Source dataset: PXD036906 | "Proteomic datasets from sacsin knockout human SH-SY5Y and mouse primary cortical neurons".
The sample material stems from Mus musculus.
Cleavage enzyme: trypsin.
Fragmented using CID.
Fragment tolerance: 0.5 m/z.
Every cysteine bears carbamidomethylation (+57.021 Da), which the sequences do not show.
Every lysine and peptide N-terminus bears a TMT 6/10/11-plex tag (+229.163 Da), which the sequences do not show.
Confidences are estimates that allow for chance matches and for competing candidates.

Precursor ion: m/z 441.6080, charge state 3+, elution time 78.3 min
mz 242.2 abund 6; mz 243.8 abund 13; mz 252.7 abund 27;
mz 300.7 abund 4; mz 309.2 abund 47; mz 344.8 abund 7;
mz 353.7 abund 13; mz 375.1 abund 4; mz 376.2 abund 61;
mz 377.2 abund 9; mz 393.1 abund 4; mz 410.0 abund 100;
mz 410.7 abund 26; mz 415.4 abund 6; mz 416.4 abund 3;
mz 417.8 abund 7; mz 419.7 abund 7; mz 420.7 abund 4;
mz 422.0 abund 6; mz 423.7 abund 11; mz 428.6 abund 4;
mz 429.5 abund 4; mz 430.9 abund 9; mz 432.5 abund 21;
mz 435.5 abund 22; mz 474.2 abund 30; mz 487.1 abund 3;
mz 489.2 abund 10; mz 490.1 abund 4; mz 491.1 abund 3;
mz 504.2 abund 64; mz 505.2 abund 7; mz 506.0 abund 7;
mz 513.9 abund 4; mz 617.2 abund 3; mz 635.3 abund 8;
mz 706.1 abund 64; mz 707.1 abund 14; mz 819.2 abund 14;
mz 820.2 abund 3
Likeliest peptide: EYLALQK [0.50]; alternatively LYEALQK [0.15]
Different peptides fit this precursor.
Precursor neutral mass: 1321.802 Da
Peak labels (first sequence):
mz 242.2 abund 6 ?; mz 243.8 abund 13 ?; mz 252.7 abund 27 y2(2+);
mz 300.7 abund 4 ?; mz 309.2 abund 47 y3(2+); mz 344.8 abund 7 ?;
mz 353.7 abund 13 b4(2+); mz 375.1 abund 4 ?; mz 376.2 abund 61 y1;
mz 377.2 abund 9 y1 iso1; mz 393.1 abund 4 ?; mz 410.0 abund 100 b5(2+);
mz 410.7 abund 26 ?; mz 415.4 abund 6 ?; mz 416.4 abund 3 ?;
mz 417.8 abund 7 ?; mz 419.7 abund 7 ?; mz 420.7 abund 4 ?;
mz 422.0 abund 6 ?; mz 423.7 abund 11 ?; mz 428.6 abund 4 ?;
mz 429.5 abund 4 ?; mz 430.9 abund 9 ?; mz 432.5 abund 21 ?;
mz 435.5 abund 22 precursor-H2O(3+); mz 474.2 abund 30 b6(2+); mz 487.1 abund 3 ?;
mz 489.2 abund 10 ?; mz 490.1 abund 4 ?; mz 491.1 abund 3 ?;
mz 504.2 abund 64 y2; mz 505.2 abund 7 y2 iso1; mz 506.0 abund 7 ?;
mz 513.9 abund 4 ?; mz 617.2 abund 3 ?; mz 635.3 abund 8 b3;
mz 706.1 abund 64 b4; mz 707.1 abund 14 b4 iso1; mz 819.2 abund 14 b5;
mz 820.2 abund 3 b5 iso1